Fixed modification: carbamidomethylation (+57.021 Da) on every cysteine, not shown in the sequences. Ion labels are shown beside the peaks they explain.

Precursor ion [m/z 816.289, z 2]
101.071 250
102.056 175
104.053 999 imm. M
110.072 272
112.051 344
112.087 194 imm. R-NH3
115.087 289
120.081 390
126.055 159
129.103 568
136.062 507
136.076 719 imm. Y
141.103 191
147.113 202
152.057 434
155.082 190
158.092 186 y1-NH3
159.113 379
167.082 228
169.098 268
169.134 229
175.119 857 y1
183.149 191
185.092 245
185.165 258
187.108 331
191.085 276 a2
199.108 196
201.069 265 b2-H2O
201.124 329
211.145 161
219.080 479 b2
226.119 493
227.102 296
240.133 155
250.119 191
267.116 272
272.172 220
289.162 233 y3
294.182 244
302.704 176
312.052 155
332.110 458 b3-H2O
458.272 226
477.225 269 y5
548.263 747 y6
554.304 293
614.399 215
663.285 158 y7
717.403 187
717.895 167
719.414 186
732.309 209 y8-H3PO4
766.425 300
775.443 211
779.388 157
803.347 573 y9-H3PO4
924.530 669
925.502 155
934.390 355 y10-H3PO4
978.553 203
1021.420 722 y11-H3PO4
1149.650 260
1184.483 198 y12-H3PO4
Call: MSMYSMAS(+79.97)DAGMGGR - 99%
Modified residues: phosphorylation on S8; Molecular formula: C60H99N18O25PS4; Intensity explained: 39%; Backbone bonds with an ion: 6 of 14; Residues the ladder does not order: M1-S2, M3-S8, G11-M12

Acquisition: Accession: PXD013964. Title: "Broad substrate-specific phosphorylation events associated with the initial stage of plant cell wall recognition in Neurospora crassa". The analysed material came from Neurospora crassa. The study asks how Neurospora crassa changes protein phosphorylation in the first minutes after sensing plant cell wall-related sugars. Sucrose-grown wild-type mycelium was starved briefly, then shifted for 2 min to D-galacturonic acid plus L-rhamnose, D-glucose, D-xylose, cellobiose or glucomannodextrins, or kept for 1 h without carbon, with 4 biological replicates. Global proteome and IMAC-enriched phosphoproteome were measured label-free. Sample conditions: strain: FGSC 2489; genotype: wild type; medium: Vogel's salts, pre-grown on 2% sucrose; treatment: cellobiose; dose: 0.5%; time: 2 minute; extract: IMAC phosphopeptide enrichment. MS/MS acquired on Q Exactive.